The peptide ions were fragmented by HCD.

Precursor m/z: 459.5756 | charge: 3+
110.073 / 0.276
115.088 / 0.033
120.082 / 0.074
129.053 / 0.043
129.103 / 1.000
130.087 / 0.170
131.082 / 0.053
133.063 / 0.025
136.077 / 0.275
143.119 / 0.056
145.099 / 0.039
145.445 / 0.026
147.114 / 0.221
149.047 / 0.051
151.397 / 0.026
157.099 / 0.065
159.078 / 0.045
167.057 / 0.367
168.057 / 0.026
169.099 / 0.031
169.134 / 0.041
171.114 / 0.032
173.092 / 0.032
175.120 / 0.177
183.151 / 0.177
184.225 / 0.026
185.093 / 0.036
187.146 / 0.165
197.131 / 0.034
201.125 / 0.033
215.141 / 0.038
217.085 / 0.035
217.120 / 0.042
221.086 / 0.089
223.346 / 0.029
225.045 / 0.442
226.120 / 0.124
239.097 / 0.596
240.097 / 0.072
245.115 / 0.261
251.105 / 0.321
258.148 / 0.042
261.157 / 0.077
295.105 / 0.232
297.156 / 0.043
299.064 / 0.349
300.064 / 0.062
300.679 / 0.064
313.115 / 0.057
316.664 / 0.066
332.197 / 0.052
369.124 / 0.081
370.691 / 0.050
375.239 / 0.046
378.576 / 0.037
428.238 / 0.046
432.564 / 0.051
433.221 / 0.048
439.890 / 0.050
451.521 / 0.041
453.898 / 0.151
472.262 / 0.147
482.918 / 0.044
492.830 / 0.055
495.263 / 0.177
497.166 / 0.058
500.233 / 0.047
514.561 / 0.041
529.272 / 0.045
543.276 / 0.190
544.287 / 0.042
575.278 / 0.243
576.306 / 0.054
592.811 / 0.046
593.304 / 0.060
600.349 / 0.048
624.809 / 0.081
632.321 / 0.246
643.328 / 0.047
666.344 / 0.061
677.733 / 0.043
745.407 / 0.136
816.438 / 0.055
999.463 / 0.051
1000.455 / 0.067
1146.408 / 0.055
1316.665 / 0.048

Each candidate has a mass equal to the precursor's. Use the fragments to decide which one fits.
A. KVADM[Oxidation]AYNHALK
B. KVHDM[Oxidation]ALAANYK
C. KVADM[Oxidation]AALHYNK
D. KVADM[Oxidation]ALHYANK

D, that is, KVADM[Oxidation]ALHYANK.

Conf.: near certain, 99%
Fragment annotation:
- 147.114: y1
- 261.157: y2
- 131.082: y2 2+
- 332.197: y3
- 495.263: y4
- 632.321: y5
- 745.407: y6
- 816.438: y7
- 575.278: y10 2+
- 624.809: y11 2+
- 316.664: b6 2+
- 129.103: y1-H2O
- 130.087: y1-NH3
- 543.276: y10-CH4SO 2+
- 592.811: y11-CH4SO 2+
- 433.221: b8-NH3 2+
- 453.898: precursor-NH3 3+
- 110.073: imm(H)
- 136.077: imm(Y)